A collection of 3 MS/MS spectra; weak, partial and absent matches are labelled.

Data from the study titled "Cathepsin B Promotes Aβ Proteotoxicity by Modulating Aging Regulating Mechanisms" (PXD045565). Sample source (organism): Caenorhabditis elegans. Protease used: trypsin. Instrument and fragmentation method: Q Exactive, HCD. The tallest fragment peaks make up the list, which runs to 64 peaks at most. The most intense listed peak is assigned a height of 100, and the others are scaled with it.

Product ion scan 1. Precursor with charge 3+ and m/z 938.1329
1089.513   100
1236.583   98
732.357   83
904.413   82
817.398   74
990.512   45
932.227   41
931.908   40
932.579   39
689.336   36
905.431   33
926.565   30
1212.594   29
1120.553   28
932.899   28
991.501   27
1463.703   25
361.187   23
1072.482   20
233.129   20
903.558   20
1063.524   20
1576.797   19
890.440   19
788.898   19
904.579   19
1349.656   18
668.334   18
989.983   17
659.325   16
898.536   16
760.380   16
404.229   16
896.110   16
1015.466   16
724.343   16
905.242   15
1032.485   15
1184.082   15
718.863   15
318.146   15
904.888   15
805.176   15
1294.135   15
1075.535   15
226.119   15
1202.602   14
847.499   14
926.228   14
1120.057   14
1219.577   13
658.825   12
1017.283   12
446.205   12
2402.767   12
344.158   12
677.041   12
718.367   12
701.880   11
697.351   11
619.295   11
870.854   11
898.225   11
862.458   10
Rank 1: no confident match

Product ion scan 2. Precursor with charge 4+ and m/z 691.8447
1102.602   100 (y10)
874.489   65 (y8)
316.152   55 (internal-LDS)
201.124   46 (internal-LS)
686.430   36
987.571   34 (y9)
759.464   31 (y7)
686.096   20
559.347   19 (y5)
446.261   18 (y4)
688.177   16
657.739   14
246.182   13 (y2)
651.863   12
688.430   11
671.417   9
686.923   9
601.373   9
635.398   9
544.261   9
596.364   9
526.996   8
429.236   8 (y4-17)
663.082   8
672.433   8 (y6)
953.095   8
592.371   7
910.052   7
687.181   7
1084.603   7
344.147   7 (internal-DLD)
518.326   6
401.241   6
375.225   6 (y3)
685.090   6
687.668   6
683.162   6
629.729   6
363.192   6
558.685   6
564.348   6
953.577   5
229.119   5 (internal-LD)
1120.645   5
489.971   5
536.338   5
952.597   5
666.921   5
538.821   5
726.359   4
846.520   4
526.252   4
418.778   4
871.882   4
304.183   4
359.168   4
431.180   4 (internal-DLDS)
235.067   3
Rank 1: SDTSVVLSM(ox)DNNRNLDLDSIIAEVK (90%)
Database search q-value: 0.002
Termini: one end was not made by the enzyme

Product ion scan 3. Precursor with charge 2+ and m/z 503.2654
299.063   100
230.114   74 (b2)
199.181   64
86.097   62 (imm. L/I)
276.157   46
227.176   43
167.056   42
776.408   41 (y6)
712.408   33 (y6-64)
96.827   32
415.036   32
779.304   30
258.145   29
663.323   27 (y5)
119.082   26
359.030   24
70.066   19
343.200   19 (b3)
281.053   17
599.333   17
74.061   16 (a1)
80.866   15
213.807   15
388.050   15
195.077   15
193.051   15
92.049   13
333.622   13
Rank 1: TQLLNNM(ox)R (25%)